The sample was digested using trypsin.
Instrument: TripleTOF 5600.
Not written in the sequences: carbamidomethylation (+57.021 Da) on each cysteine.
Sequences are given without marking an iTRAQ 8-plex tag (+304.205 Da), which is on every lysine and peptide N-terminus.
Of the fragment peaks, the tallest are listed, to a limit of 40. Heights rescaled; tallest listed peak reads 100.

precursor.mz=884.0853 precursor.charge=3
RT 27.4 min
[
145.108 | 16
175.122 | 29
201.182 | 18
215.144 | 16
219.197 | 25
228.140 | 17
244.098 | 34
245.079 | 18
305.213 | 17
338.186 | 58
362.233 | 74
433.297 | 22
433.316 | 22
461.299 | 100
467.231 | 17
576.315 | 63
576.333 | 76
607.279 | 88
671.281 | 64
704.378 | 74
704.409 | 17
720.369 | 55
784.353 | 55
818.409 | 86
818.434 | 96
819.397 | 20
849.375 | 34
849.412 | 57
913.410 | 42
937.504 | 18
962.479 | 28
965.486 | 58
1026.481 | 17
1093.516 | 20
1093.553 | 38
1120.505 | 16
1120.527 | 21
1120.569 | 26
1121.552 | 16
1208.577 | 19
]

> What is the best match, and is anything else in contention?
{"GVDQNFQDEEGTLEIGM(ox)EYR": "99%"}

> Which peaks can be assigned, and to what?
461.299 is b2; 818.434 is b5; 607.279 is y5-CH4SO; 576.333 is b3; 704.378 is b4; 362.233 is b1; 671.281 is y5; 965.486 is b6; 338.186 is y2; 849.412 is y7-CH4SO; 784.353 is y6; 720.369 is y6-CH4SO; 913.410 is y7; 1093.553 is b7; 175.122 is y1; 1208.577 is b8; 937.504 is a6; 245.079 is DE internal; 305.213 is intact tag; 1026.481 is y8; 467.231 is y3

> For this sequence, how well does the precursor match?
The calculated m/z comes out at 884.0797, for an error of +6.4 ppm.

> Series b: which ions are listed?
b1, b2, b3, b4, b5, b6, b7 and b8.

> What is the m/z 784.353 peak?
The signal at m/z 784.353 corresponds to y6, namely the last 6 residues (IGMEYR), charge 1+.